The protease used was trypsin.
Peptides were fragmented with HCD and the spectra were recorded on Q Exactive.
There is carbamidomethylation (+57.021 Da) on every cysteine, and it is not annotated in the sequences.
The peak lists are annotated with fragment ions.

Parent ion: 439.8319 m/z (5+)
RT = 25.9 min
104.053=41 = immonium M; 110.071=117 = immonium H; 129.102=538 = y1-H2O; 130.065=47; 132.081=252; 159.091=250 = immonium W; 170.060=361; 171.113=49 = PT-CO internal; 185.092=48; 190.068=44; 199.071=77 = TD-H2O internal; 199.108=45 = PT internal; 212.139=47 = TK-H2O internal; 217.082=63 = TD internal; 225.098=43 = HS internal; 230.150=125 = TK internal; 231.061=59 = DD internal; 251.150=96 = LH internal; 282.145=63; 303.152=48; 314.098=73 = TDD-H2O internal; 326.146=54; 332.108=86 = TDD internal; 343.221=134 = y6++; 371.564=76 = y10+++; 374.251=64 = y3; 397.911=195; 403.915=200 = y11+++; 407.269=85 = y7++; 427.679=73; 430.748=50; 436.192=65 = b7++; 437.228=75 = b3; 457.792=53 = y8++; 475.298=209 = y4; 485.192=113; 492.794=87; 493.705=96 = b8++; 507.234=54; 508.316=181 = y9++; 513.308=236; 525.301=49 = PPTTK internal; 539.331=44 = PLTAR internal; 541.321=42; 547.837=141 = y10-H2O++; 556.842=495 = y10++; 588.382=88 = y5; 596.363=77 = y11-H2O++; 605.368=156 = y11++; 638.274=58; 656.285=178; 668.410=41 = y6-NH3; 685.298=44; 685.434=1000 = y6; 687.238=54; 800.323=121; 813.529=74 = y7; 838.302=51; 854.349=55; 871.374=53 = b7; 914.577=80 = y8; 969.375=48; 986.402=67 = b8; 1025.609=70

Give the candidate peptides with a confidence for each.
1) WLHSMTDDPPTTKPLTARK (secure, 99%)

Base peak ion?
m/z 685.434 corresponds to y6, i.e. the last 6 residues (PLTARK), charge 1+.

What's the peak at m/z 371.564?
Identity of m/z 371.564: y10+++ - the last 10 residues (PTTKPLTARK), charge 3+.

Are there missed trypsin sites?
The number of missed sites is 1: after R18.

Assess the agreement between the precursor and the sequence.
m/z calculated: 439.8314. Resulting error: +1.2 ppm.